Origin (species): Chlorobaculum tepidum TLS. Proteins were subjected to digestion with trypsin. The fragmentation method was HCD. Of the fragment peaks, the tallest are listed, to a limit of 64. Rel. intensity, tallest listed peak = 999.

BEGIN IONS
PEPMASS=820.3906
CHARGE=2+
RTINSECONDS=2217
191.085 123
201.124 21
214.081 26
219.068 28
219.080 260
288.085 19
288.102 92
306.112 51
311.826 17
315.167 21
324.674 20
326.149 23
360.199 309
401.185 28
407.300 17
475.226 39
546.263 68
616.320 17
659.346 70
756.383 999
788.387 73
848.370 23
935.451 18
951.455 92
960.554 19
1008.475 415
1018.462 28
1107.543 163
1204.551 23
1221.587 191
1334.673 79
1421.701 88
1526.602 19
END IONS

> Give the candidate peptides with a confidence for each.
M[Oxidation]ASLNVGYEIADGQR (0.99)

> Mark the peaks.
| m/z | ion |
|---|---|
| 191.085 | a2 |
| 201.124 | internal SL |
| 219.080 | b2 |
| 288.102 | b3-H2O |
| 306.112 | b3 |
| 315.167 | internal SLN |
| 360.199 | y3 |
| 401.185 | b4-H2O |
| 475.226 | y4 |
| 546.263 | y5 |
| 659.346 | y6 |
| 788.387 | y7 |
| 951.455 | y8 |
| 1008.475 | y9 |
| 1107.543 | y10 |
| 1204.551 | y11-NH3 |
| 1221.587 | y11 |
| 1334.673 | y12 |
| 1421.701 | y13 |

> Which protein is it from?
TonB-dependent receptor-related protein (CT0935, Q8KDV9), residues 248 to 262.